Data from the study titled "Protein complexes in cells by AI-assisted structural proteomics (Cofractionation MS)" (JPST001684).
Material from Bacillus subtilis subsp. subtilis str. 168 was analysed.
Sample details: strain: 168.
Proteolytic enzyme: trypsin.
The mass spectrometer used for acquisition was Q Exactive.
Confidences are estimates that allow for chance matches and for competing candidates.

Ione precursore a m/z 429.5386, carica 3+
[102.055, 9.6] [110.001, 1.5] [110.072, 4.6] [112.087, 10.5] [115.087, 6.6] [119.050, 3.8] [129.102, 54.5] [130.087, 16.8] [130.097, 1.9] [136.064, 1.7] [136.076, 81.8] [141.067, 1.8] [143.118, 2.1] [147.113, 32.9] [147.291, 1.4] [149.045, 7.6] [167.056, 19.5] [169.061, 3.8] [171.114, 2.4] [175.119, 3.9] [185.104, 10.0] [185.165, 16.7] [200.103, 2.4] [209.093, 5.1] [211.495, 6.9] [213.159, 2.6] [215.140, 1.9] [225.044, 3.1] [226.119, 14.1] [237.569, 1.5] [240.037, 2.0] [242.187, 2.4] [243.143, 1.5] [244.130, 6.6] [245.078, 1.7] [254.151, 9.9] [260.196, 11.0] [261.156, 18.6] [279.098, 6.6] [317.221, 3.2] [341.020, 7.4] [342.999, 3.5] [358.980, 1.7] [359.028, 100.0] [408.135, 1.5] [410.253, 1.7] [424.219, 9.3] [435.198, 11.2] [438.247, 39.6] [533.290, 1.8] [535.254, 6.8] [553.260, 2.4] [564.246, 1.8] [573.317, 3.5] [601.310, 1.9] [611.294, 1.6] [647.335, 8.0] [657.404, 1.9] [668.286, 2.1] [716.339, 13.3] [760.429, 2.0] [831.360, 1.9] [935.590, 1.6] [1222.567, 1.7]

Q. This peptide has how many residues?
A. Number of residues: 10.

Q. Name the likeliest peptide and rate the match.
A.
1. EGIRYDEYNK	0.99

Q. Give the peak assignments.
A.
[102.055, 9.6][a1] [110.001, 1.5][unassigned] [110.072, 4.6][unassigned] [112.087, 10.5][imm. R-NH3] [115.087, 6.6][unassigned] [119.050, 3.8][unassigned] [129.102, 54.5][y1-H2O] [130.087, 16.8][y1-NH3] [130.097, 1.9][unassigned] [136.064, 1.7][unassigned] [136.076, 81.8][imm. Y] [141.067, 1.8][unassigned] [143.118, 2.1][unassigned] [147.113, 32.9][y1] [147.291, 1.4][unassigned] [149.045, 7.6][unassigned] [167.056, 19.5][unassigned] [169.061, 3.8][b2-H2O] [171.114, 2.4][unassigned] [175.119, 3.9][unassigned] [185.104, 10.0][unassigned] [185.165, 16.7][unassigned] [200.103, 2.4][unassigned] [209.093, 5.1][unassigned] [211.495, 6.9][unassigned] [213.159, 2.6][unassigned] [215.140, 1.9][unassigned] [225.044, 3.1][unassigned] [226.119, 14.1][unassigned] [237.569, 1.5][unassigned] [240.037, 2.0][unassigned] [242.187, 2.4][unassigned] [243.143, 1.5][y2-H2O] [244.130, 6.6][y2-NH3] [245.078, 1.7][unassigned] [254.151, 9.9][unassigned] [260.196, 11.0][unassigned] [261.156, 18.6][y2] [279.098, 6.6][unassigned] [317.221, 3.2][unassigned] [341.020, 7.4][unassigned] [342.999, 3.5][unassigned] [358.980, 1.7][unassigned] [359.028, 100.0][unassigned] [408.135, 1.5][unassigned] [410.253, 1.7][unassigned] [424.219, 9.3][y3] [435.198, 11.2][internal RYD] [438.247, 39.6][b4-H2O] [533.290, 1.8][unassigned] [535.254, 6.8][y4-H2O] [553.260, 2.4][y4] [564.246, 1.8][unassigned] [573.317, 3.5][unassigned] [601.310, 1.9][b5-H2O] [611.294, 1.6][unassigned] [647.335, 8.0][unassigned] [657.404, 1.9][unassigned] [668.286, 2.1][y5] [716.339, 13.3][b6-H2O] [760.429, 2.0][unassigned] [831.360, 1.9][y6] [935.590, 1.6][unassigned] [1222.567, 1.7][unassigned]

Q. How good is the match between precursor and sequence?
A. The calculated m/z is 429.5386, so the error is +0.1 ppm.

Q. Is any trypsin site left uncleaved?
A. 1; cleavage was missed after R4.

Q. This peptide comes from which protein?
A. TPR repeat-containing protein YpiA (ypiA, P54389), residues 263 to 272.